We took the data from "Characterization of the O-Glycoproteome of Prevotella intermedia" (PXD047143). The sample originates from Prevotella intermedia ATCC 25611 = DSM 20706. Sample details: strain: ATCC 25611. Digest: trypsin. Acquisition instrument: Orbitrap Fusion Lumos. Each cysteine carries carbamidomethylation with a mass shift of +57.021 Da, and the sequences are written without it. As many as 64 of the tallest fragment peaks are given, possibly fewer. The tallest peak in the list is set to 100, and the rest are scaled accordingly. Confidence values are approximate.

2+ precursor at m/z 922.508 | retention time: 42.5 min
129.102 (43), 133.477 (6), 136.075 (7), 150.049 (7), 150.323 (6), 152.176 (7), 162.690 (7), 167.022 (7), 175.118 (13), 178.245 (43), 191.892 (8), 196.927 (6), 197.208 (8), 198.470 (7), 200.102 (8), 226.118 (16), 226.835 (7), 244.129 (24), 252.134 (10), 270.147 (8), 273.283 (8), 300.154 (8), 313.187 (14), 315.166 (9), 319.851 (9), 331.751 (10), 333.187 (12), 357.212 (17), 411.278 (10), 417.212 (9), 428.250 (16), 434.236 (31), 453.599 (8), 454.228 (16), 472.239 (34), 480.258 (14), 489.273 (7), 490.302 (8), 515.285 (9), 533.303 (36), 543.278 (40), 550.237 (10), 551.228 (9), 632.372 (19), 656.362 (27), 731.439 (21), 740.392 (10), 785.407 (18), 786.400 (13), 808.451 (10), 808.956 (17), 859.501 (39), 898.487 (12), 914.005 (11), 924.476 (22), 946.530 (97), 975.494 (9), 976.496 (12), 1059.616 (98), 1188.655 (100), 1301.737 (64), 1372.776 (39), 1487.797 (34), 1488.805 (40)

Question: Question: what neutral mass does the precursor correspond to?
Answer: Taking the proton mass 1.00728 off the m/z and then multiplying by 2 gives 1843.001 Da.

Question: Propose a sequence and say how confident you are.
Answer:
- LDKDALELSQVVVTGTR (99%)

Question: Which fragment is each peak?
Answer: y1 at 175.118; y3 at 333.187; y4 at 434.236; y5 at 533.303; y6 at 632.372; y7 at 731.439; y8 at 859.501; y9 at 946.530; y10 at 1059.616; y11 at 1188.655; y12 at 1301.737; y13 at 1372.776; y14 at 1487.797; y15(2+) at 808.451; b3 at 357.212; b4 at 472.239; b5 at 543.278; b6 at 656.362; b7 at 785.407; b8 at 898.487; y4-NH3 at 417.212; b4-H2O at 454.228; a5 at 515.285; int(DK) at 244.129; int(DAL) at 300.154; int(KDA) at 315.166; int(KDAL) at 428.250; y15(2+) 13C at 808.956; y14 13C at 1488.805